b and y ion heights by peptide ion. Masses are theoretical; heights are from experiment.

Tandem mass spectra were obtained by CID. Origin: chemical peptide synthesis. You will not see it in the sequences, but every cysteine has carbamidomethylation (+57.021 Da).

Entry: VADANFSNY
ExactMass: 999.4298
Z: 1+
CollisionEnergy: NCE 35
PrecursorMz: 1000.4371
moz: [286.140, 296.124, 357.177, 383.156, 471.220, 530.225, 618.288, 644.267, 705.320, 715.305, 819.363, 830.332, 901.369]
rel_int: [1, 2, 5, 9, 22, 22, 99, 29, 38, 17, 100, 23, 5]
label: ["b(3)", "y(2)", "b(4)", "y(3)", "b(5)", "y(4)", "b(6)", "y(5)", "b(7)", "y(6)", "b(8)", "y(7)", "y(8)"]

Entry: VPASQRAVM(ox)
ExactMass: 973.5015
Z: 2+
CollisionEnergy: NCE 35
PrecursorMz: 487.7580
moz: [166.053, 197.128, 265.122, 268.166, 355.198, 389.697, 405.235, 438.224, 492.260, 620.318, 639.357, 707.350, 710.394, 778.388, 809.463, 875.440]
rel_int: [7, 4, 3, 2, 4, 2, 6, 100, 1, 4, 3, 10, 6, 16, 10, 3]
label: ["y(1)", "b(2)", "y(2)", "b(3)", "b(4)", "y(7)++", "b(8)++", "y(8)++", "y(4)", "y(5)", "b(6)", "y(6)", "b(7)", "y(7)", "b(8)", "y(8)"]

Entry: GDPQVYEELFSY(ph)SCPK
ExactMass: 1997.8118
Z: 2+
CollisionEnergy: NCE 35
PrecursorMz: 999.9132
moz: [398.167, 404.196, 491.228, 497.235, 660.299, 670.267, 734.258, 751.799, 789.341, 821.290, 865.363, 913.889, 918.384, 968.358, 971.402, 1031.468, 1081.442, 1178.536, 1210.485, 1265.568, 1339.528, 1502.591, 1508.598, 1595.630, 1601.659, 1755.661]
rel_int: [2, 4, 8, 15, 11, 1, 13, 1, 13, 28, 4, 100, 19, 52, 9, 22, 20, 21, 13, 8, 12, 43, 5, 5, 7, 7]
label: ["b(4)", "y(3)", "y(4)", "b(5)", "b(6)", "y(10)++", "y(5)", "y(11)++", "b(7)", "y(6)", "y(13)++", "y(14)++", "b(8)", "y(7)", "y(15)++", "b(9)", "y(8)", "b(10)", "y(9)", "b(11)", "y(10)", "y(11)", "b(12)", "b(13)", "y(12)", "b(14)"]

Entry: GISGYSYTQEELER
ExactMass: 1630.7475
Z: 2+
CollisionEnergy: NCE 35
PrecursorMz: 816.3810
moz: [258.145, 304.162, 315.166, 417.246, 452.722, 478.230, 534.254, 546.288, 565.262, 577.770, 659.302, 675.331, 687.812, 728.325, 731.328, 787.870, 803.389, 829.373, 904.437, 957.431, 1067.500, 1086.474, 1154.532, 1215.516, 1317.596, 1328.600, 1374.617, 1457.643, 1461.649]
rel_int: [1, 8, 1, 15, 2, 16, 1, 19, 10, 1, 8, 30, 10, 11, 66, 3, 29, 3, 74, 8, 56, 7, 100, 8, 11, 7, 9, 6, 6]
label: ["b(3)", "y(2)", "b(4)", "y(3)", "y(7)++", "b(5)", "y(8)++", "y(4)", "b(6)", "y(9)++", "y(10)++", "y(5)", "y(11)++", "b(7)", "y(12)++", "y(13)++", "y(6)", "b(8)", "y(7)", "b(9)", "y(8)", "b(10)", "y(9)", "b(11)", "y(10)", "b(12)", "y(11)", "b(13)", "y(12)"]

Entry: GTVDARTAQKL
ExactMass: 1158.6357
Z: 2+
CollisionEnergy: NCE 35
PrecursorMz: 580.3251
moz: [258.145, 351.182, 358.724, 373.172, 386.701, 388.255, 394.243, 444.209, 450.730, 451.756, 459.293, 501.291, 514.778, 551.814, 560.340, 716.441, 787.478, 902.505, 1001.574]
rel_int: [2, 1, 7, 15, 2, 1, 42, 9, 2, 70, 2, 100, 4, 18, 3, 96, 70, 67, 10]
label: ["b(3)", "b(7)++", "y(6)++", "b(4)", "b(8)++", "y(3)", "y(7)++", "b(5)", "b(9)++", "y(8)++", "y(4)", "y(9)++", "b(10)++", "y(10)++", "y(5)", "y(6)", "y(7)", "y(8)", "y(9)"]

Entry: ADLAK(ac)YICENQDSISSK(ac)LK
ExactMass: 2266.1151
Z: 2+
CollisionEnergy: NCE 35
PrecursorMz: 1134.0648
moz: [371.193, 430.302, 517.334, 541.298, 604.366, 704.361, 717.451, 804.483, 817.445, 832.385, 863.919, 875.901, 919.509, 948.972, 977.476, 984.491, 1004.470, 1041.033, 1047.568, 1061.012, 1098.546, 1106.519, 1161.611, 1220.562, 1290.654, 1348.620, 1450.684, 1463.647, 1550.679, 1563.768, 1663.763, 1726.832, 1750.795, 1837.827, 1896.937]
rel_int: [2, 4, 10, 14, 42, 17, 8, 19, 28, 2, 3, 2, 20, 20, 12, 6, 2, 7, 14, 5, 2, 18, 34, 9, 25, 12, 100, 13, 5, 51, 19, 40, 7, 3, 2]
label: ["b(4)", "y(3)", "y(4)", "b(5)", "y(5)", "b(6)", "y(6)", "y(7)", "b(7)", "b(14)++", "y(14)++", "b(15)++", "y(8)", "y(15)++", "b(8)", "y(16)++", "b(17)++", "y(17)++", "y(9)", "b(18)++", "y(18)++", "b(9)", "y(10)", "b(10)", "y(11)", "b(11)", "y(12)", "b(12)", "b(13)", "y(13)", "b(14)", "y(14)", "b(15)", "b(16)", "y(15)"]